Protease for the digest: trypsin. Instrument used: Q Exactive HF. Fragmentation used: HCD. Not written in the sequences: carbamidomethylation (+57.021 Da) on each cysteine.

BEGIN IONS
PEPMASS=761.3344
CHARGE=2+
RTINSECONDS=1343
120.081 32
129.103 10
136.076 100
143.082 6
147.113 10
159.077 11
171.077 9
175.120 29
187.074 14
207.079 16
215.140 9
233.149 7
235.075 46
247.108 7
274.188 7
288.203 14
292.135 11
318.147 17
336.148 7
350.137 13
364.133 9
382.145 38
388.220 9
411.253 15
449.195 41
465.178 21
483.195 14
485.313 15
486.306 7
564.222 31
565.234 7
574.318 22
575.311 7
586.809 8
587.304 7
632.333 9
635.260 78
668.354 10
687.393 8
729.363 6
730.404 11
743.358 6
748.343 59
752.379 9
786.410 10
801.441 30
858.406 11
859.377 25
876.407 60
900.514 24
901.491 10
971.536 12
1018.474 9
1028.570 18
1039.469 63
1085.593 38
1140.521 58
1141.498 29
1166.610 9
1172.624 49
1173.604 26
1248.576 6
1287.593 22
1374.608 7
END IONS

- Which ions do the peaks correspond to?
  120.081 (imm(F)), 136.076 (imm(Y)), 171.077 (b2-CH4SO), 175.120 (y1), 207.079 (a2), 235.075 (b2), 318.147 (b3-CH4SO), 364.133 (b3-H2O), 382.145 (b3), 449.195 (y3), 465.178 (b4-H2O), 483.195 (b4), 564.222 (y4), 635.260 (y5), 748.343 (y6), 858.406 (y7-H2O), 859.377 (y7-NH3), 876.407 (y7), 1039.469 (y8), 1140.521 (y9), 1287.593 (y10), 1374.608 (y11)

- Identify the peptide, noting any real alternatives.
  * M[Oxidation]SFTYQIADCNR (prob. 0.99)
Another precursor seems to contribute: DAYSGGAVNLYHVR (2+, m/z 761.38): 187.074 (b2), 274.188 (y2), 350.137 (b3), 687.393 (y5), 801.441 (y6), 900.514 (y7), 1028.570 (y9), 1085.593 (y10), 1172.624 (y11), 1248.576 (b12)